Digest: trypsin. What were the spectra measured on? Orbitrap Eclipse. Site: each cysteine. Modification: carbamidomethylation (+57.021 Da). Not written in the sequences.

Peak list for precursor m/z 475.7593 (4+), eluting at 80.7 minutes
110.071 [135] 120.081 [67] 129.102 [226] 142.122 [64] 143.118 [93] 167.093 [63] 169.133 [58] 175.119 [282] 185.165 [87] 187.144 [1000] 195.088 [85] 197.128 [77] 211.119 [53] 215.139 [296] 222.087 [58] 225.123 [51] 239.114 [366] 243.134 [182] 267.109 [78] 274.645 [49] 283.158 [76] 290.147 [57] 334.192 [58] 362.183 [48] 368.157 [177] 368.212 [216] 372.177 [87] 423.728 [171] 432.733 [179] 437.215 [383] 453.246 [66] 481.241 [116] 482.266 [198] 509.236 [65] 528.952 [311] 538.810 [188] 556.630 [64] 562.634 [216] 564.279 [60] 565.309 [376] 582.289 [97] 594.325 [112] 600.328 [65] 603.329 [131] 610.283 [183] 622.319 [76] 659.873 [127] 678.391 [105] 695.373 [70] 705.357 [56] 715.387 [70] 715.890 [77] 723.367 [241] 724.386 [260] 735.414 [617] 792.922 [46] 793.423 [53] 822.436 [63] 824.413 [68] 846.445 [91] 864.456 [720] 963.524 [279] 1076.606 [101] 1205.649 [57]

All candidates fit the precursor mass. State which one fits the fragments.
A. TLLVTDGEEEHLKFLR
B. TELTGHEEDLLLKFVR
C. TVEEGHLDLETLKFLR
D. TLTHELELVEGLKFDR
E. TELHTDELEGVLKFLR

The answer is D.

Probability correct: 99%
Peak assignments: 110.071 is H immonium; 120.081 is F immonium; 175.119 is y1; 187.144 is a2; 197.128 is b2-H2O; 211.119 is internal TH-CO; 215.139 is b2; 225.123 is internal EL-H2O; 239.114 is internal TH; 243.134 is internal EL; 267.109 is internal HE; 274.645 is y4-NH3++; 283.158 is y4++; 290.147 is y2; 368.157 is internal THE; 368.212 is y6++; 372.177 is internal ELE; 423.728 is y7-H2O++; 432.733 is y7++; 437.215 is y3; 453.246 is b4; 481.241 is internal LTHE; 482.266 is y8++; 509.236 is internal HELE; 528.952 is y13+++; 538.810 is y9++; 562.634 is y14+++; 564.279 is b5-H2O; 565.309 is y4; 582.289 is b5; 594.325 is y10-H2O++; 600.328 is y15+++; 603.329 is y10++; 659.873 is y11++; 678.391 is y5; 695.373 is b6; 715.387 is y12-H2O++; 715.890 is y12-H2O++ iso1; 724.386 is y12++; 735.414 is y6; 792.922 is y13++; 793.423 is y13++ iso1; 824.413 is b7; 846.445 is y7-H2O; 864.456 is y7; 963.524 is y8; 1076.606 is y9; 1205.649 is y10